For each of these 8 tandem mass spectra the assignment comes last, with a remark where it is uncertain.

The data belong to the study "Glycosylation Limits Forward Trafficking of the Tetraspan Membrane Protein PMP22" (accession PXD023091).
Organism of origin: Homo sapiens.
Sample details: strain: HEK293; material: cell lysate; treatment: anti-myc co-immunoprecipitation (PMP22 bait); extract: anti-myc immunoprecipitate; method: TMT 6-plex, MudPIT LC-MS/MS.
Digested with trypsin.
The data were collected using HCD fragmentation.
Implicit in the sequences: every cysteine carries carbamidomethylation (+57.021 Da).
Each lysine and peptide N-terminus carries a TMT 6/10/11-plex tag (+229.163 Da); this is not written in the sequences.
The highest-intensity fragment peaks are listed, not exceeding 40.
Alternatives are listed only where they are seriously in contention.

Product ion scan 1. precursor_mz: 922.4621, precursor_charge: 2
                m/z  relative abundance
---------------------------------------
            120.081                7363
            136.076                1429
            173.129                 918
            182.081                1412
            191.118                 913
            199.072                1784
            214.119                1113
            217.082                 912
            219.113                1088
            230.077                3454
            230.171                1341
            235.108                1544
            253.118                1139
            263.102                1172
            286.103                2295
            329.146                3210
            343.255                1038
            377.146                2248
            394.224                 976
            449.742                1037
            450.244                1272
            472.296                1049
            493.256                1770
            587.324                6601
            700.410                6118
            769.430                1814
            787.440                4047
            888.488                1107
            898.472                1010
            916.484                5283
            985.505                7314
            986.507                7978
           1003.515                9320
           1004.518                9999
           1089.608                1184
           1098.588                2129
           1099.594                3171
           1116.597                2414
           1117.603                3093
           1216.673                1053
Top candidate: LEDLSESIVNDFAY (prob. 99%)
Elemental formula: C80[13C]4H127N16[15N]O29
From protein: Transmembrane emp24 domain-containing protein 10 (TMED10, P49755)
Location: 154-167
Protein's organism: Homo sapiens
Fragment ions:
ion	m/z
y1	182.08
y2	253.12
b1	343.26
b2	472.30
b3	587.32
b4	700.41
b5	787.44
b6	916.48
b7	1003.52
b8	1116.60
y2-H2O	235.11
b5-H2O	769.43
b6-H2O	898.47
b7-H2O	985.51
b8-H2O	1098.59
a6	888.49
internal FA-CO	191.12
internal SE-H2O	199.07
internal VN	214.12
internal SE	217.08
internal FA	219.11
internal ND	230.08
internal DF	263.10
internal VND	329.15
internal NDF	377.15
immonium F	120.08
immonium Y	136.08
intact tag	230.17
b7-H2O isotope	986.51
b7 isotope	1004.52
b8 isotope	1117.60

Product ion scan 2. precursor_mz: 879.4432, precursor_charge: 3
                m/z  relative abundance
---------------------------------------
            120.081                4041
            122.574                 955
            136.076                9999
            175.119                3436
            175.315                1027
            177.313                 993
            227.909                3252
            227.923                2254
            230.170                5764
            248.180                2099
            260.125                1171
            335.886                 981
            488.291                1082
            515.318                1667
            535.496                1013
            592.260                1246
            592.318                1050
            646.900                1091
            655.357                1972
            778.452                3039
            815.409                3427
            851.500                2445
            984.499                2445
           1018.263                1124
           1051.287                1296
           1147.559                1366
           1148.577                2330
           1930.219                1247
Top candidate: VWPQ(deam)DEYIVEYSLEYGFLR (prob. 60%) or VWPQDEYIVEYSLEYGFLR via the M+1 peak (prob. 5%) or anything else (prob. 35%)
The 1 Da shift has two readings: isotope or deamidation.
Fragment ions under the best match:
ion	m/z
y1	175.12
y5	655.36
b2	515.32
immonium F	120.08
immonium Y	136.08
intact tag	230.17

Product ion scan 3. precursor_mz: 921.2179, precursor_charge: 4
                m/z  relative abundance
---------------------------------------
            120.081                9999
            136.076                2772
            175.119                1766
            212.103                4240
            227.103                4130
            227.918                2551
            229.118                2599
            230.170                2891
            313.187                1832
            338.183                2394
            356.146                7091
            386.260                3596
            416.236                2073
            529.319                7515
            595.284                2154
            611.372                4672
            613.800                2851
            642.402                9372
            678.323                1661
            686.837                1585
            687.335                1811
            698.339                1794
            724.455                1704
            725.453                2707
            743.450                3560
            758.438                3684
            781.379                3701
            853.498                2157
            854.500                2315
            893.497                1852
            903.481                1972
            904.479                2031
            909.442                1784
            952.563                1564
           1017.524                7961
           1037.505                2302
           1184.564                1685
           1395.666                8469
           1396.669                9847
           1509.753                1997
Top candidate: DAIITCNPEEFIVEALQLPNFQQSVQEYR via the M+1 peak (prob. 99%)
Elemental formula: C161[13C]4H255N40[15N]O52S
From protein: Zinc phosphodiesterase ELAC protein 2 (ELAC2, Q9BQ52)
Location: 436-464
Protein's organism: Homo sapiens
Fragment ions:
ion	m/z
y1	175.12
y2	338.18
y4	595.28
y6	781.38
y7	909.44
y8	1037.51
y9	1184.56
y11	1395.67
y11^2	698.34
b2	416.24
b3	529.32
b4	642.40
b5	743.45
b6	903.48
b7	1017.52
internal NP	212.10
internal PE	227.10
internal VE	229.12
internal ALQ	313.19
internal PEE	356.15
immonium F	120.08
immonium Y	136.08
intact tag	230.17
b6 isotope	904.48
y11 isotope	1396.67

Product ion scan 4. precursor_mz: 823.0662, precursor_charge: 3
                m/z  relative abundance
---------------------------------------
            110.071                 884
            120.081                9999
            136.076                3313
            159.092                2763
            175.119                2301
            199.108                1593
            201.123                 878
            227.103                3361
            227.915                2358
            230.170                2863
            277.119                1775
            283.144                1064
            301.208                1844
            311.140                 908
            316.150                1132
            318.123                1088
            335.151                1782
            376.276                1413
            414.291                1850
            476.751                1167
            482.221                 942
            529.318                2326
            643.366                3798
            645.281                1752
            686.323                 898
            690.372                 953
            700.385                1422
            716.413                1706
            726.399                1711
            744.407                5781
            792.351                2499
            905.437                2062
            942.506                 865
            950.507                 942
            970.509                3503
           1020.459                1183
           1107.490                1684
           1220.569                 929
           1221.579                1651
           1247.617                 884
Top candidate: ALDNTPEFELSDIFYFCR via the M+1 peak (prob. 99%)
Elemental formula: C110[13C]4H165N24[15N]O34S
From protein: Glycerol-3-phosphate acyltransferase 4 (GPAT4, Q86UL3)
Location: 103-120
Protein's organism: Homo sapiens
Fragment ions:
ion	m/z
y1	175.12
y2	335.15
y3	482.22
y4	645.28
y5	792.35
y6	905.44
y7	1020.46
y8	1107.49
y9	1220.57
b1	301.21
b2	414.29
b3	529.32
b4	643.37
b5	744.41
b7	970.51
y2-NH3	318.12
b5-H2O	726.40
a5	716.41
a7	942.51
internal TP	199.11
internal LS	201.12
internal PE	227.10
internal EF	277.12
internal FY-CO	283.14
internal FY	311.14
internal LSD	316.15
immonium F	120.08
immonium Y	136.08
intact tag	230.17
y9 isotope	1221.58

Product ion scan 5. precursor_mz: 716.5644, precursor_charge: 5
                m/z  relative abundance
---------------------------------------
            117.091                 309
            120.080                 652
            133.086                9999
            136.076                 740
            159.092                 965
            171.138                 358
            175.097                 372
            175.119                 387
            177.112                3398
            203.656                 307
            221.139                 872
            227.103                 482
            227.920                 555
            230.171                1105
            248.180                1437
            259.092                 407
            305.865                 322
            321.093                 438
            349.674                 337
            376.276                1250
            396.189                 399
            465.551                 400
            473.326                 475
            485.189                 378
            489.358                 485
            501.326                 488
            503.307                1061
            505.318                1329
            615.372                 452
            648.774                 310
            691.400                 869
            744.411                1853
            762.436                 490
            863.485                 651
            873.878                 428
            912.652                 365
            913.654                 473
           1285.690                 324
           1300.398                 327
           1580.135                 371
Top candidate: AVTNEPEEEELATLSEEEIAMAVTAWEK via the M+1 peak (prob. 90%)
Elemental formula: C150[13C]8H251N33[15N]2O56S
From protein: Methionine--tRNA ligase, cytoplasmic (MARS1, P56192)
Location: 215-242
Protein's organism: Homo sapiens
Fragment ions:
ion	m/z
y1	376.28
y2	505.32
y3	691.40
y4	762.44
y5	863.49
b3	501.33
b4	615.37
b5	744.41
a3	473.33
internal EPEE	485.19
immonium W	159.09
intact tag	230.17

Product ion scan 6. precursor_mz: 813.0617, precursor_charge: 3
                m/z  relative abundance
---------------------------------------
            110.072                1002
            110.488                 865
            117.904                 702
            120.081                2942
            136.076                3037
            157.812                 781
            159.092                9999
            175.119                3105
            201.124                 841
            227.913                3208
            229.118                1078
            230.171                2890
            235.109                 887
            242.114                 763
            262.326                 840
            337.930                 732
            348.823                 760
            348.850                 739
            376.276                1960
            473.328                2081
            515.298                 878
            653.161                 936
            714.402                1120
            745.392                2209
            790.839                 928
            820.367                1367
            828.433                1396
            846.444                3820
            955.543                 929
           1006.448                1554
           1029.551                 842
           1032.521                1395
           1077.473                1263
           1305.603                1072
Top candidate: GLDTETWVEVAWCELQDR via the M+1 peak (prob. 99%)
Elemental formula: C104[13C]4H163N26[15N]O35S
Fragment ions:
ion	m/z
y1	175.12
y6	820.37
y7	1006.45
y8	1077.47
y10	1305.60
b3	515.30
b5	745.39
b6	846.44
b7	1032.52
b6-H2O	828.43
internal LD-CO	201.12
internal LD	229.12
immonium W	159.09
intact tag	230.17

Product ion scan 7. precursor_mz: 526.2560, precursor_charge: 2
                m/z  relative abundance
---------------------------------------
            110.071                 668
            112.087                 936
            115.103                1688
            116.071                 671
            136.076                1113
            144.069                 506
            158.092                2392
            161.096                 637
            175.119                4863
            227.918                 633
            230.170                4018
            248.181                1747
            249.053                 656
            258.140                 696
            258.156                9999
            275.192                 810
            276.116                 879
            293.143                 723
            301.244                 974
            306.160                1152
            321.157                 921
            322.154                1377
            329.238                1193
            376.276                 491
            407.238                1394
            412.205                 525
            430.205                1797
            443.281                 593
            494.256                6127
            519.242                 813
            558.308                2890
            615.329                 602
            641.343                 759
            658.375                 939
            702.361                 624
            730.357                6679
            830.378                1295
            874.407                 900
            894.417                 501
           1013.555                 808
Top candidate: VNDGDM(ox)R (prob. 99%)
Elemental formula: C38[13C]4H71N12[15N]O16S
From protein: Galectin-3-binding protein (LGALS3BP, Q08380)
Location: 19-25
Protein's organism: Homo sapiens
Fragment ions:
ion	m/z
y1	175.12
y2	322.15
b1	329.24
b2	443.28
b3	558.31
b4	615.33
b5	730.36
y1-NH3	158.09
y2-CH4SO	258.16
y4-CH4SO	430.21
a1	301.24
a5	702.36
precursor-CH4SO^2	494.26
immonium R-NH3	112.09
intact tag	230.17

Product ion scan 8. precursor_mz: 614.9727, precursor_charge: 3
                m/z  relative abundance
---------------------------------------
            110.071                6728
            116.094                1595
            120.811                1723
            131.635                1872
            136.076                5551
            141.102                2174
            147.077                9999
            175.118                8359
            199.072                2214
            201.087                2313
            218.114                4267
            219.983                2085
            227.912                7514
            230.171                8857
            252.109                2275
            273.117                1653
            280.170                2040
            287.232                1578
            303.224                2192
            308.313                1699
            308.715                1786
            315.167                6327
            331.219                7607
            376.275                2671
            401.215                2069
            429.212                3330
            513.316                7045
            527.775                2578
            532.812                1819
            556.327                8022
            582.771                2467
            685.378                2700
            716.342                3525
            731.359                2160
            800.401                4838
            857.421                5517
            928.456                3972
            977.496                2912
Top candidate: TPQEN(deam)GATAGSGVQPAQ (prob. 99%)
Elemental formula: C73[13C]4H124N21[15N]O30
From protein: 1-acyl-sn-glycerol-3-phosphate acyltransferase beta (AGPAT2, O15120)
Location: 262-278
Protein's organism: Homo sapiens
Fragment ions:
ion	m/z
y1	147.08
y2	218.11
y3	315.17
b1	331.22
b3	556.33
b4	685.38
b5	800.40
b6	857.42
b7	928.46
y2-NH3	201.09
a1	303.22
intact tag	230.17